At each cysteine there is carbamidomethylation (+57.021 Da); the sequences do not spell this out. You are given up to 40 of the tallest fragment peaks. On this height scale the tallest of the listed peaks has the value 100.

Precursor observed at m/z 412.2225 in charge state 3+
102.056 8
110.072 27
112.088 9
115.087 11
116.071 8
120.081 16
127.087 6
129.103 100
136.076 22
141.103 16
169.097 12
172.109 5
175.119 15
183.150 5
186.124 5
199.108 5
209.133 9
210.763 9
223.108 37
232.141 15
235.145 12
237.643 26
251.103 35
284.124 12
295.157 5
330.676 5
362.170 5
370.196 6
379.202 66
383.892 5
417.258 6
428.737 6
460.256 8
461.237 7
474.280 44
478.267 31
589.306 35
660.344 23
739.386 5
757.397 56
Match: KSYVPADGGKGR (0.99)
Elemental formula: C53H87N17O17 | Calculated mass: 1233.6466 Da | Precursor mass error: -0.7 ppm | Matched intensity: 72% | Bond coverage: 8 of 11 | Precursor neutral mass: 1233.646 Da | Residues whose order the peaks leave open: K1-Y3, G9-K10
Annotated peaks: 175.12 is y1; 232.14 is y2; 417.26 is y4; 209.13 is y4++; 474.28 is y5; 237.64 is y5++; 589.31 is y6; 295.16 is y6++; 660.34 is y7; 330.68 is y7++; 757.40 is y8; 428.74 is y9++; 379.20 is b3; 478.27 is b4; 172.11 is y3-NH3++; 739.39 is y8-H2O; 370.20 is y8-H2O++; 199.11 is b2-NH3; 362.17 is b3-NH3; 460.26 is b4-H2O; 461.24 is b4-NH3; 141.10 is int. PA-CO; 169.10 is int. PA; 186.12 is int. GK; 223.11 is int. SY-CO; 251.10 is int. SY; 284.12 is int. PAD; 112.09 is R-NH3 immonium; 136.08 is Y immonium

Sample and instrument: Organism: Macrostomum lignano. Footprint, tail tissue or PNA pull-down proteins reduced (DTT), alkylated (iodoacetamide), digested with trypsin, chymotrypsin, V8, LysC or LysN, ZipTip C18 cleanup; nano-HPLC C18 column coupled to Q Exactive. Recorded for this sample: strain: DV1; material: tail tissue; extract: deglycosylated. Enzyme: Lys-N. Instrument: Q Exactive (fragmentation by HCD).